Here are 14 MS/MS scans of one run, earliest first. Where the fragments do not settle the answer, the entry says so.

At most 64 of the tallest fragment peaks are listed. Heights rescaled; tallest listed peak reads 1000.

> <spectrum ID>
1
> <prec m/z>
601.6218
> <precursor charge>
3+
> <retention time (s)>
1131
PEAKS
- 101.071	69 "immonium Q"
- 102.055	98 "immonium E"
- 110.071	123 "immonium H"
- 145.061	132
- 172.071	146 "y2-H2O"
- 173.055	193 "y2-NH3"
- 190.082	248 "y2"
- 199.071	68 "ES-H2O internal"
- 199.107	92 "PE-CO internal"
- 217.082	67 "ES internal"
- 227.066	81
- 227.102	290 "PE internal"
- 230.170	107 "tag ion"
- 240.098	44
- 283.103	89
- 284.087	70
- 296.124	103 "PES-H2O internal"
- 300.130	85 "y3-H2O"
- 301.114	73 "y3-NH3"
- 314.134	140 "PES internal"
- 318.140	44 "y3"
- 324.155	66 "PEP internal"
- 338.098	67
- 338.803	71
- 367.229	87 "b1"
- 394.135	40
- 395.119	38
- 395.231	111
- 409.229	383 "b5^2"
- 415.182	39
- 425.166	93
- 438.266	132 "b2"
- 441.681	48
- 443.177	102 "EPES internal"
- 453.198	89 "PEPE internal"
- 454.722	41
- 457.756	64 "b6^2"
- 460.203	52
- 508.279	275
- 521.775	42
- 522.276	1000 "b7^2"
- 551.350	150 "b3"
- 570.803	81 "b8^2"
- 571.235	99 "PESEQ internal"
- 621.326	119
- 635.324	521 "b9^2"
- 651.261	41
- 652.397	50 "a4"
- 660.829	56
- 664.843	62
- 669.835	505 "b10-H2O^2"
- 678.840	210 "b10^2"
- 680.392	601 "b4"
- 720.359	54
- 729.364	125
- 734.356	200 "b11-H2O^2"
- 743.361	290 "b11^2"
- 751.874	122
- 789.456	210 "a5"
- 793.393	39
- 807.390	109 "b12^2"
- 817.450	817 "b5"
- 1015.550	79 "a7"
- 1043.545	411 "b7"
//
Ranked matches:
- (tmt)-HALEHPEPESEQNG, 99%
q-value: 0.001

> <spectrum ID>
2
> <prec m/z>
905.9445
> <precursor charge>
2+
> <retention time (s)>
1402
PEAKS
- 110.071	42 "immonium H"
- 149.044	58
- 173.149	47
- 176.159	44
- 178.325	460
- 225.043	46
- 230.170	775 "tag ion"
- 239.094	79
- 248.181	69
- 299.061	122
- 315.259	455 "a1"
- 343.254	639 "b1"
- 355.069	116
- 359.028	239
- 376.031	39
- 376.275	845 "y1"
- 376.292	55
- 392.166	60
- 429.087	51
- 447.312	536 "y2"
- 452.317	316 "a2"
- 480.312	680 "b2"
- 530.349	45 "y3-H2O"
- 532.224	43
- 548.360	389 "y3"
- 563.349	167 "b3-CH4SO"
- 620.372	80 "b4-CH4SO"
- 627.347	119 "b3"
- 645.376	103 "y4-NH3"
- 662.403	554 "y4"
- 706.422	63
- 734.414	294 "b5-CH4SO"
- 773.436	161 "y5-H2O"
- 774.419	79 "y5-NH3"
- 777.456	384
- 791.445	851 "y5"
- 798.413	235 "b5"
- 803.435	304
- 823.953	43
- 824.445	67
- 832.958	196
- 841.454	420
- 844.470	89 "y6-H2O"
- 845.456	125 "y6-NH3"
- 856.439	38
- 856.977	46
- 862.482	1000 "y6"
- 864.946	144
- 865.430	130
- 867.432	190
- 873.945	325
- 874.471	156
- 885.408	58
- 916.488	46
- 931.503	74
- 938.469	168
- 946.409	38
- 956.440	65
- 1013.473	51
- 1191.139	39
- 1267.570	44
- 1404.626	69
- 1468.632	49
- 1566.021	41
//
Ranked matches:
- (tmt)-IHM(ox)GNC(mmts)AENTAK(tmt) isolated at M+2, 99%
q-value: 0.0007

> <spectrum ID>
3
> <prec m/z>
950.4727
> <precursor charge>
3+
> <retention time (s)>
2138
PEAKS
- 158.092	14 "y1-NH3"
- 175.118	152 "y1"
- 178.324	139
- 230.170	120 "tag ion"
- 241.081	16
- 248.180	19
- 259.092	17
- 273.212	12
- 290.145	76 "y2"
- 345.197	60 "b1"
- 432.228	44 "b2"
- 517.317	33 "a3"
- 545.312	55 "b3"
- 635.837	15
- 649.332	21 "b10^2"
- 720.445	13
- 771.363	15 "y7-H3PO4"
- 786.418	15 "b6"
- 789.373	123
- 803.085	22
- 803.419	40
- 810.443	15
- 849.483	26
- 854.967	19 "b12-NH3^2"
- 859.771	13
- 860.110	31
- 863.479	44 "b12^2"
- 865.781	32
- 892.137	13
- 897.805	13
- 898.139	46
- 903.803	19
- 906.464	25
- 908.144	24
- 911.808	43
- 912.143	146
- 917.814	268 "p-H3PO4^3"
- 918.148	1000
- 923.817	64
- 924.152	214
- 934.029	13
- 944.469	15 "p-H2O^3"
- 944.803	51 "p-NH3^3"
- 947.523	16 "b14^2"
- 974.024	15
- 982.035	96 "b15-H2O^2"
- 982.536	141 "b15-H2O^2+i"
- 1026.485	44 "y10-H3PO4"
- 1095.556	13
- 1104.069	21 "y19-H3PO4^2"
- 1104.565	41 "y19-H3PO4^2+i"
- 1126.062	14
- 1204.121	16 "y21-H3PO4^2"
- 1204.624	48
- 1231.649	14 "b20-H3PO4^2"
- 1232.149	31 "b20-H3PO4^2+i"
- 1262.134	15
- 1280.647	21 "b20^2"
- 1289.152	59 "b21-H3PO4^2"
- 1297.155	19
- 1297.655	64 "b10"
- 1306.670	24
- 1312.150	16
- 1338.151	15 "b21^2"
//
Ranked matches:
- (tmt)-DSLPSGPREEAK(tmt)PASPS(ph)SVQ(deam)DR, 90%

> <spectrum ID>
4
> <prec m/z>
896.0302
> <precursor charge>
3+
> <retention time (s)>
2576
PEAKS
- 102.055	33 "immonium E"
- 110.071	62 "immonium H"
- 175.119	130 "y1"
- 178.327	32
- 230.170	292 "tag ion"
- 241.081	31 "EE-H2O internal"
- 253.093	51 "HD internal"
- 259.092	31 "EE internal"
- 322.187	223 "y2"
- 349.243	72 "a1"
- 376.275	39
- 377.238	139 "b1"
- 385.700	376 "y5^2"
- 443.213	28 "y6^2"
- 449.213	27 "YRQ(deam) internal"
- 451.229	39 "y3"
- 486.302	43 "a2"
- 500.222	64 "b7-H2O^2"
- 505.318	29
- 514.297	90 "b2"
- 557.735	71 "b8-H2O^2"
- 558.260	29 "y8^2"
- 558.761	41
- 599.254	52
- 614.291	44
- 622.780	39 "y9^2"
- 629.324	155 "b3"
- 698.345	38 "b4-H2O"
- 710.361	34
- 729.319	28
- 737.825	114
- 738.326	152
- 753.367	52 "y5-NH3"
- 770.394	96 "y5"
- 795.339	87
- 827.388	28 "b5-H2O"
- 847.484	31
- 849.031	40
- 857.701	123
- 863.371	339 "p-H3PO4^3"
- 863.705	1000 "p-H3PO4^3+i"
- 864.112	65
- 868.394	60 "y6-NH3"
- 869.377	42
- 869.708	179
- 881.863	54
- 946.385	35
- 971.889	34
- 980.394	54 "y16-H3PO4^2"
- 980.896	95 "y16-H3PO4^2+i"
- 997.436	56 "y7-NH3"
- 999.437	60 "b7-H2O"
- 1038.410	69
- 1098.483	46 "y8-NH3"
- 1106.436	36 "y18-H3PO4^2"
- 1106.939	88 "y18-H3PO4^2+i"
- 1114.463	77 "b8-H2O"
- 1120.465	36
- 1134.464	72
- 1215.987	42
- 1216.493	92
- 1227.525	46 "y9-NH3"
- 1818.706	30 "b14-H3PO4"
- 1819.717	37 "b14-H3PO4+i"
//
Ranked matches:
- (tmt)-FHDSEGDDT(ph)EETEDYRQ(deam)FR, 80%

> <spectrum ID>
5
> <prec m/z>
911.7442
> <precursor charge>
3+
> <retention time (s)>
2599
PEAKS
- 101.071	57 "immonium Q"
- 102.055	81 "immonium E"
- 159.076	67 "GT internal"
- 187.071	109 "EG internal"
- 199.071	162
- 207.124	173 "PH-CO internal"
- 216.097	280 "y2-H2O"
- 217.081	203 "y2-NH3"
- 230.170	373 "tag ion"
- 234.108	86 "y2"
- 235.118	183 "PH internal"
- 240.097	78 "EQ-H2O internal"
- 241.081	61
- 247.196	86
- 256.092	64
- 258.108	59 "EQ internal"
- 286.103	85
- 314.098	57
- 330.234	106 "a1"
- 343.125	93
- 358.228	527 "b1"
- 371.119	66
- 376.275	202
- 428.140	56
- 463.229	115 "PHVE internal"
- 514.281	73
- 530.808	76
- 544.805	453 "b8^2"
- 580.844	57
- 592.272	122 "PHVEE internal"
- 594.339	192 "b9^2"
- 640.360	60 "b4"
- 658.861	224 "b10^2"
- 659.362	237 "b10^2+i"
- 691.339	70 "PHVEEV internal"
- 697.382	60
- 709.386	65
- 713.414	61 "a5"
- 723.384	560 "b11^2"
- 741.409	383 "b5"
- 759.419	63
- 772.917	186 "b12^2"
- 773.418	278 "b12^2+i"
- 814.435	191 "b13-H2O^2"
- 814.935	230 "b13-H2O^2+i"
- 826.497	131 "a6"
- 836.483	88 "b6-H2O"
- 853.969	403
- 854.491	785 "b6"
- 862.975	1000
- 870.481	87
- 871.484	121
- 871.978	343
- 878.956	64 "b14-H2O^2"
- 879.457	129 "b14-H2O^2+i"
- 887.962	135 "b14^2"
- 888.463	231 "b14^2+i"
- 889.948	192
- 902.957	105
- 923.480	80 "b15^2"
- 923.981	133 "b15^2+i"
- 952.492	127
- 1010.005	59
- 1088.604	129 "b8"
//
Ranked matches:
- (tmt)-QPQGTIPHVEEVTEAGDS(ph)EGEQS, 85%
- (tmt)-QPQGTIPHVEEVT(ph)EAGDSEGEQS, 15%
Localization is not certain.
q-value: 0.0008

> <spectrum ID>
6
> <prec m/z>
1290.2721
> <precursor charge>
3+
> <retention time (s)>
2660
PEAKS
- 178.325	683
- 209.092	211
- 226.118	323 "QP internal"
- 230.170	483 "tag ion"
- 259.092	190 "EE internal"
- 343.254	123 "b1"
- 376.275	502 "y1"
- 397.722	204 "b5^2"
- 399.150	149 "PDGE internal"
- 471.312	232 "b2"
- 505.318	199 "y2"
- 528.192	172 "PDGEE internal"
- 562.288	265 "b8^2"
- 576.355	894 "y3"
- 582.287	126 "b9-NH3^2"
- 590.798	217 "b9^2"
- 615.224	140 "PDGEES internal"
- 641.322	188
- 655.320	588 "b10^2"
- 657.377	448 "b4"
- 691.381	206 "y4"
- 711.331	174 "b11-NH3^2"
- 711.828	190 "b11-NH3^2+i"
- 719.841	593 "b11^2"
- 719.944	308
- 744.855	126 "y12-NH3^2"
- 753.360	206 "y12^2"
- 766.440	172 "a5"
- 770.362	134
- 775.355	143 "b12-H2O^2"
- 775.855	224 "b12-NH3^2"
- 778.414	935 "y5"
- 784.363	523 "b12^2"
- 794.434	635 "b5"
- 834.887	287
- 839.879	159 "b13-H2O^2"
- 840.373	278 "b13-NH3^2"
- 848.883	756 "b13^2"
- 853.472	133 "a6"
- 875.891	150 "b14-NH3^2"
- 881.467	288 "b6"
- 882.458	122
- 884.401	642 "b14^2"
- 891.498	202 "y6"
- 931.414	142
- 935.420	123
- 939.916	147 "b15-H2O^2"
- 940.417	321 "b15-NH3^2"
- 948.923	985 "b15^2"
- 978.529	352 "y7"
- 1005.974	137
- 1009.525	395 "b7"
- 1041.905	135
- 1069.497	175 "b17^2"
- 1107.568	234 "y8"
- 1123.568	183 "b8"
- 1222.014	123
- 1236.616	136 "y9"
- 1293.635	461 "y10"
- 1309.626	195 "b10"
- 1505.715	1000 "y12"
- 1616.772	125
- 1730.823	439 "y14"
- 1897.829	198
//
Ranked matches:
- (tmt)-LQGEHSQNGEEEEAEIQPQPDGEESISDAEK(tmt) isolated at M+1, 98%
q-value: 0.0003

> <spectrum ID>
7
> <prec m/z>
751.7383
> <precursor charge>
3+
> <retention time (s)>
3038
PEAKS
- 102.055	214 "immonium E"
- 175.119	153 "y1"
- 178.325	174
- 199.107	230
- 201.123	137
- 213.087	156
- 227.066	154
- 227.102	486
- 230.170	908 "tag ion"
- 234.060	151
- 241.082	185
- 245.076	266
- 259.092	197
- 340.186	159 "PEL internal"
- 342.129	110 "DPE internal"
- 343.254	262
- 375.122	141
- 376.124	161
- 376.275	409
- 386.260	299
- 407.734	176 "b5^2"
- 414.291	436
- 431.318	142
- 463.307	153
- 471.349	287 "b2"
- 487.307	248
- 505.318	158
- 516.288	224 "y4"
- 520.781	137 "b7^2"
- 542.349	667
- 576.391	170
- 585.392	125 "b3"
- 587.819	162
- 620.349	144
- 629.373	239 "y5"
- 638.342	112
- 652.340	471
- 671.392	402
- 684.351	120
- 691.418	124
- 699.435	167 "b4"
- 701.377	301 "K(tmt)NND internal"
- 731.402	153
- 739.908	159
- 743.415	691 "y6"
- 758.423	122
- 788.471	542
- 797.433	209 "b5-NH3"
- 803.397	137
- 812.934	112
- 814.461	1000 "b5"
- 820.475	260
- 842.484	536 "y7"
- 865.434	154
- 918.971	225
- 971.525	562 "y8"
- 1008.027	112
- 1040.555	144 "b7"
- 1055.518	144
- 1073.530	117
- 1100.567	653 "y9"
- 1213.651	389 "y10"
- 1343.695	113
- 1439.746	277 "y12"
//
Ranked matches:
- IK(tmt)NNDPELEEVNLNNIR, 99%
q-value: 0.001

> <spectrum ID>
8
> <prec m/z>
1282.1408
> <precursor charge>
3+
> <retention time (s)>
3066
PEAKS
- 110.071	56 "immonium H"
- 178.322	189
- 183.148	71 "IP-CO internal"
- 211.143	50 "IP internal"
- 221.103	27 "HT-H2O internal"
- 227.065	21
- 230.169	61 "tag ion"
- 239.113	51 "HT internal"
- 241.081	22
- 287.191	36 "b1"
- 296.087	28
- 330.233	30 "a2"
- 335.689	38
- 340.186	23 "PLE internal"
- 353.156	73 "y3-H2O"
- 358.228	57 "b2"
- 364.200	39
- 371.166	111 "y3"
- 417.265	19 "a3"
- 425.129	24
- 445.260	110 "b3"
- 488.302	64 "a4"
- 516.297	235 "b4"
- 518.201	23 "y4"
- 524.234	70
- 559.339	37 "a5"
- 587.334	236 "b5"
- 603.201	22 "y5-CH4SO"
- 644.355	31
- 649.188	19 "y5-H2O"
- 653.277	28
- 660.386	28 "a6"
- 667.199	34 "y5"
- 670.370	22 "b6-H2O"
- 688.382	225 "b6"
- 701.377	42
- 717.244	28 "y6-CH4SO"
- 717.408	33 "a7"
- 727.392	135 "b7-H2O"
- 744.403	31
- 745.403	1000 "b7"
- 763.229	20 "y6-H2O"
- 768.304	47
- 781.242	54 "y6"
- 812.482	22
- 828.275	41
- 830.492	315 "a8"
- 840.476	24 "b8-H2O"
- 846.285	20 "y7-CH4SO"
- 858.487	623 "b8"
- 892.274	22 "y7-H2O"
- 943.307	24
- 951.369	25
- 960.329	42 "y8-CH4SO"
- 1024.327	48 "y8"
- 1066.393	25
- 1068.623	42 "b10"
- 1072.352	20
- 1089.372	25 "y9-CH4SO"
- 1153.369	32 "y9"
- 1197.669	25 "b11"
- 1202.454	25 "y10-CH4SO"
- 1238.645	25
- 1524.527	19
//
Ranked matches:
- (tmt)-GASAATGIPLES(ph)DEDS(ph)NDNDNDLENENC(mmts)M(ox)HTN isolated at M+1, 55%
- (tmt)-GASAATGIPLES(ph)DEDS(ph)N(deam)DNDNDLENENC(mmts)M(ox)HTN, 15%
- (tmt)-GASAATGIPLES(ph)DEDS(ph)NDN(deam)DNDLENENC(mmts)M(ox)HTN, 15%
- (tmt)-GASAATGIPLES(ph)DEDS(ph)NDNDN(deam)DLENENC(mmts)M(ox)HTN, 10%
The 1 Da shift has two readings: isotope or deamidation.

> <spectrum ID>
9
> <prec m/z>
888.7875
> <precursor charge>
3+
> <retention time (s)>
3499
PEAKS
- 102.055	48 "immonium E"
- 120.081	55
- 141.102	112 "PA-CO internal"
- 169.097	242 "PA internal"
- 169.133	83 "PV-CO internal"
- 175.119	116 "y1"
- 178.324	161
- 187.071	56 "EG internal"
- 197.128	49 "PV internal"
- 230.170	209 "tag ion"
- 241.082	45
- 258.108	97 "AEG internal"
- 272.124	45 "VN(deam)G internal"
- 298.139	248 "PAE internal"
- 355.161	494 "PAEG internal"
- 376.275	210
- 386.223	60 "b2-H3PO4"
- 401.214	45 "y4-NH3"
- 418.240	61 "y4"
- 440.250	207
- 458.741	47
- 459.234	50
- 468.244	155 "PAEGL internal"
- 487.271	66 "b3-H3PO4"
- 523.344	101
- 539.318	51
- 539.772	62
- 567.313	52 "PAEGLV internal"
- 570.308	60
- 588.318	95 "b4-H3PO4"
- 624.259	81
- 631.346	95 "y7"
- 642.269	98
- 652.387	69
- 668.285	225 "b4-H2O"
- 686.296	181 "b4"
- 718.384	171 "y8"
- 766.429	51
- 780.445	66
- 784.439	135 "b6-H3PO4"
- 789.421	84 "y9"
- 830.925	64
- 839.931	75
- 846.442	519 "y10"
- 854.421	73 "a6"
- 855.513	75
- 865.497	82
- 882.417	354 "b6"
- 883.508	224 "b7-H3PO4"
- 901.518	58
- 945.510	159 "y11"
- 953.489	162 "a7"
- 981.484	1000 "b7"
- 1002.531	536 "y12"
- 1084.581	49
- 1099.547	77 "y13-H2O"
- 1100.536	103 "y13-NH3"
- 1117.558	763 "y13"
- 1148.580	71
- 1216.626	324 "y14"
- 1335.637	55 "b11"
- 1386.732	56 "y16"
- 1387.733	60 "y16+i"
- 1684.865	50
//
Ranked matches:
- (tmt)-SS(ph)TTPVVPAEGLVN(deam)GVGASGGVSGVR, 90%

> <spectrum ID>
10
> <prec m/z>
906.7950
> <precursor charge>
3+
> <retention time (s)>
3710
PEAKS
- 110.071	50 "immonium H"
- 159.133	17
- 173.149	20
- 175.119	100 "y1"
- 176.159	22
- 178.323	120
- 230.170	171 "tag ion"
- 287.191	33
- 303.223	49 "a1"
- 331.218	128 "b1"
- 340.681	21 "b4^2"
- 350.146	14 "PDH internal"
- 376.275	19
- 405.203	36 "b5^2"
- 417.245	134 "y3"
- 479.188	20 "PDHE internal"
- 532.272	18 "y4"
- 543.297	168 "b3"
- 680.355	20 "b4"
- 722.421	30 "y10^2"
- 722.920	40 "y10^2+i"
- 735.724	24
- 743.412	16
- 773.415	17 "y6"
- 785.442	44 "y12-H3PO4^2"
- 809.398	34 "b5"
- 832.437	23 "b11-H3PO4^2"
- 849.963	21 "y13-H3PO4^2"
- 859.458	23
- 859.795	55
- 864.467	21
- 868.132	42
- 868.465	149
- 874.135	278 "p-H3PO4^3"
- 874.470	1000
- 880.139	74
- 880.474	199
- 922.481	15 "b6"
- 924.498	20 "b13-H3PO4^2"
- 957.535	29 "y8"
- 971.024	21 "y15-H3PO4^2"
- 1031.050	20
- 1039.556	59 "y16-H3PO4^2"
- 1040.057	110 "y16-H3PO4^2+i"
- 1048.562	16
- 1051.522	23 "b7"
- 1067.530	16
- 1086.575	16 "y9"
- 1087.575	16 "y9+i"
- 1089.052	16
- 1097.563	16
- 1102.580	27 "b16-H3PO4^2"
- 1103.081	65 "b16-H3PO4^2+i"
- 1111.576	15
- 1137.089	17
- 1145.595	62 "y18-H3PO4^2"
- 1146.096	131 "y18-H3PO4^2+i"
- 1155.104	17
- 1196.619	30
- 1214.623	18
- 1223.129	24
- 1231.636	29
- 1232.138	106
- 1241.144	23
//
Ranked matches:
- (tmt)-TPDHEIQ(deam)GS(ph)K(tmt)EALIQDLER, 90%

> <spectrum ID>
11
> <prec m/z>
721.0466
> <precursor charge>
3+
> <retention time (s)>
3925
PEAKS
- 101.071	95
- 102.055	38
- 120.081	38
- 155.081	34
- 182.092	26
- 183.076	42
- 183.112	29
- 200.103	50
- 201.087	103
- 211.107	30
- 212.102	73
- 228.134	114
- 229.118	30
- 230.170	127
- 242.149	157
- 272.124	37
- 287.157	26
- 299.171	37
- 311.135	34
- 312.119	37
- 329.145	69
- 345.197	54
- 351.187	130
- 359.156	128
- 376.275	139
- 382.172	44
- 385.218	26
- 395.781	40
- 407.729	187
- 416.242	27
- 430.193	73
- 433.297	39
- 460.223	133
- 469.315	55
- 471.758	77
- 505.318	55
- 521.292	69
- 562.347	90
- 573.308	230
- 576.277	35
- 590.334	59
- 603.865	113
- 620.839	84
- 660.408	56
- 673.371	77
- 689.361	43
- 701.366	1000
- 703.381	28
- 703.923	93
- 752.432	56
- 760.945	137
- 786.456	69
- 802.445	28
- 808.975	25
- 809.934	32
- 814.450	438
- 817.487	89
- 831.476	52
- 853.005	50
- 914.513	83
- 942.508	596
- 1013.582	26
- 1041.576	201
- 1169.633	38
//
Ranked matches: unassigned

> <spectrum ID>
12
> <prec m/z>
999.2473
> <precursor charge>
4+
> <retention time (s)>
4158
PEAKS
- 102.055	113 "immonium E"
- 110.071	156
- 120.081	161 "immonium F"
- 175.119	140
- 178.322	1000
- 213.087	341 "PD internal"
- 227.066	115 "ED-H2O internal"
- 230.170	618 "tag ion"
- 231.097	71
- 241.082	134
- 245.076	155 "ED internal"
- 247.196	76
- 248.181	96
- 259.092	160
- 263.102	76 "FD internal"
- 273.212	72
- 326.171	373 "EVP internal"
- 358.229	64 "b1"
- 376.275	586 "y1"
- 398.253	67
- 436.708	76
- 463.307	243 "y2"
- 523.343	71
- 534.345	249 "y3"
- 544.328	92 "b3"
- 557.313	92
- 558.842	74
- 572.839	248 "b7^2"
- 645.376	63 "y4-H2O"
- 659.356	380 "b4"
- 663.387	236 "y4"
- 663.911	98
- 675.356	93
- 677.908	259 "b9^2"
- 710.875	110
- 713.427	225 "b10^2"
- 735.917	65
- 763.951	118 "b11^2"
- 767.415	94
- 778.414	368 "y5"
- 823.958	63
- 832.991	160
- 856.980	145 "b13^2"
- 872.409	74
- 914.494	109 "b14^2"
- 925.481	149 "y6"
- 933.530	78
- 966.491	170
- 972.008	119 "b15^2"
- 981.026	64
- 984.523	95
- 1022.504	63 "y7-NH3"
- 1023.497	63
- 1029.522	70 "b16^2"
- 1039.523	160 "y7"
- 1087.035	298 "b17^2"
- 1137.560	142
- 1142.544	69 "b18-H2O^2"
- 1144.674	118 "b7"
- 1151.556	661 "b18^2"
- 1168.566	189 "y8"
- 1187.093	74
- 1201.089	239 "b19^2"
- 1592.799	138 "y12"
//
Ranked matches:
- (tmt)-QSVDGK(tmt)APLATGEDDDDEVPDLVENFDEASK(tmt) isolated at M+1, 99%
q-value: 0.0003

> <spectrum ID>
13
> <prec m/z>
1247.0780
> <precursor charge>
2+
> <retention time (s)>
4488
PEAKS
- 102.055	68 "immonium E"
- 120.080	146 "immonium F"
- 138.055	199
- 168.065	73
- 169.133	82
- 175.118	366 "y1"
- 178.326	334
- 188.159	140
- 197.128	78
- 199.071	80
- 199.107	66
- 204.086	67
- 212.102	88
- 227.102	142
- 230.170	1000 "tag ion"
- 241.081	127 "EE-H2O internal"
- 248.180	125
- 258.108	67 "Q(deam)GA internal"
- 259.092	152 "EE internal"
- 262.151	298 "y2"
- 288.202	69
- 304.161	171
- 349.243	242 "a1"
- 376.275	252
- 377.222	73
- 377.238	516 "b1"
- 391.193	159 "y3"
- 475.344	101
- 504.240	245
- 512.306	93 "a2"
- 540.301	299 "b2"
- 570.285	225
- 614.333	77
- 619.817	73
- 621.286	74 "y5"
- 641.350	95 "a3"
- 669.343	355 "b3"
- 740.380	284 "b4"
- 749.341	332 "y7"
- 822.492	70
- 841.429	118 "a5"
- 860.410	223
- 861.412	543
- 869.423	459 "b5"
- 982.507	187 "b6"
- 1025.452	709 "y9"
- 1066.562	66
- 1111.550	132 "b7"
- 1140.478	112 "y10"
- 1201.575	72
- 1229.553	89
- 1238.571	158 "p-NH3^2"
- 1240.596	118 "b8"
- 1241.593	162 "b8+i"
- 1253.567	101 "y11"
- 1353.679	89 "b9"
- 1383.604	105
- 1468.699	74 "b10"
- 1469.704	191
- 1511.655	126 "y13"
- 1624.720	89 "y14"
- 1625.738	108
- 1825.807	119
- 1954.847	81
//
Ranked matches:
- (tmt)-FYEAELEELDFQ(deam)GATEESR, 98%
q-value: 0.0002

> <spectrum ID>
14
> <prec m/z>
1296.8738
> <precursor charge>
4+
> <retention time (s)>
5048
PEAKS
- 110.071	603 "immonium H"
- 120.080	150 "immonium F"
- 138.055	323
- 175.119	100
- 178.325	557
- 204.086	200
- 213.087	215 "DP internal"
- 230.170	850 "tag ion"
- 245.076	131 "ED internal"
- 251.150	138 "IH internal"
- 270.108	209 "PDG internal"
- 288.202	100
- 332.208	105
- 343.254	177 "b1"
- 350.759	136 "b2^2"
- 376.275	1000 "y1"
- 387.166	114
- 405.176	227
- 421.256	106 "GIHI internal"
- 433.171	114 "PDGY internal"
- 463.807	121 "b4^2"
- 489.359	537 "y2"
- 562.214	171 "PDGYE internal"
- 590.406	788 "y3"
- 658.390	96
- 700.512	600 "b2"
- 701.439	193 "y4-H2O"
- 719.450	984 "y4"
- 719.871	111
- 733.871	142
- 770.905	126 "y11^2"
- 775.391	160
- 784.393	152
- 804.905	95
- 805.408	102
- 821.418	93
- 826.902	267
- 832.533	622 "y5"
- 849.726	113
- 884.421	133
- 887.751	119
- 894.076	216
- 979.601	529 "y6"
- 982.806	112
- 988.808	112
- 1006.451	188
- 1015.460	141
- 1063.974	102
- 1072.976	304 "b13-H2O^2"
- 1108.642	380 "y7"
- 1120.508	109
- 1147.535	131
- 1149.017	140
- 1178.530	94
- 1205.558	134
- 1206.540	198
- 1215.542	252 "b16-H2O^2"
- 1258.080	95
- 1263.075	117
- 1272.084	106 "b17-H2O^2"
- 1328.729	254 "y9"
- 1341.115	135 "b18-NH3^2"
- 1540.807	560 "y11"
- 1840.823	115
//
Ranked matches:
- (tmt)-LK(tmt)PES(ph)MYETWEDDLDGIHIVAFAEEADPDGYEFLETLK(tmt) isolated at M+1, 65%
- (tmt)-LK(tmt)PESMYET(ph)WEDDLDGIHIVAFAEEADPDGYEFLETLK(tmt) isolated at M+1, 15%
- (tmt)-LK(tmt)PESMY(ph)ETWEDDLDGIHIVAFAEEADPDGYEFLETLK(tmt) isolated at M+1, 5%
Localization is not certain.

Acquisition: Organism: Mus musculus. Experimental condition: strain: C57BL/6J; material: quadriceps muscle; extract: TiO2 phosphopeptide enrichment (acetyl-lysine flow-through); sex: female; mixed groups: young, aged, aged + Corylin, pooled reference. The digest was prepared with trypsin. Instrument = Orbitrap Fusion Lumos.